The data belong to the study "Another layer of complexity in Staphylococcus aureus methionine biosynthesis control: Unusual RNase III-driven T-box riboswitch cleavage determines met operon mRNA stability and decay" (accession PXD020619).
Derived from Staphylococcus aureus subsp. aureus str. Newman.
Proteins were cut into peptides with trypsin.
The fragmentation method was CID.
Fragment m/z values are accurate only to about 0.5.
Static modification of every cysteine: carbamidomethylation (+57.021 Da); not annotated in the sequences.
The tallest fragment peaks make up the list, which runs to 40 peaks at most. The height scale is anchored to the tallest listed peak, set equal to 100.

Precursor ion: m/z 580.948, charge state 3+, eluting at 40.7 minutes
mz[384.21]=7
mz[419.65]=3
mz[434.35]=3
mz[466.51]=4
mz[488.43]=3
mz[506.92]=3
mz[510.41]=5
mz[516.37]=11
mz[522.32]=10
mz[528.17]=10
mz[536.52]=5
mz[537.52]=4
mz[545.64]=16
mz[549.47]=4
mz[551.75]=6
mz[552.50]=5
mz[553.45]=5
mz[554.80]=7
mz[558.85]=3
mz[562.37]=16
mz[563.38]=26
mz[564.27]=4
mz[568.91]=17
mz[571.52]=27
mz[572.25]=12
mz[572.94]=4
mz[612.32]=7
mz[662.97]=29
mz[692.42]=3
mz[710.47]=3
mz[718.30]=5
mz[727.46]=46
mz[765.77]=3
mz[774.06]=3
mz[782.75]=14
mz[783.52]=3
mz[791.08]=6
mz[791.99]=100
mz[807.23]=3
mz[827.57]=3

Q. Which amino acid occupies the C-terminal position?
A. Lysine, K.

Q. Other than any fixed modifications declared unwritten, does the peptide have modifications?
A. Negative.

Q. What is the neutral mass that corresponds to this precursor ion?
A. 1739.822 Da. Working: subtract the proton mass 1.00728 from the m/z, then multiply by 3.

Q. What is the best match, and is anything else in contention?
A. SAEETDNGVKVTYEAK
How sure: near certain, 99%

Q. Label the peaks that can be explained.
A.
- y6, 710.47
- y10^2, 554.80
- y11^2, 612.32
- y12^2, 662.97
- y13^2, 727.46
- y14^2, 791.99
- y15^2, 827.57
- b10^2, 516.37

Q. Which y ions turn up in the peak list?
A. y6, y10, y11, y12, y13, y14 and y15.

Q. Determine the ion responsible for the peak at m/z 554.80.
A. m/z: 554.80 | Ion: y10^2 | Description: the last 10 residues (NGVKVTYEAK), charge 2+

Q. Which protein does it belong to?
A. Dihydrolipoyl dehydrogenase (pdhD, P0A0E8), residues 242 to 257 (not unique: other genes encoding it, 2).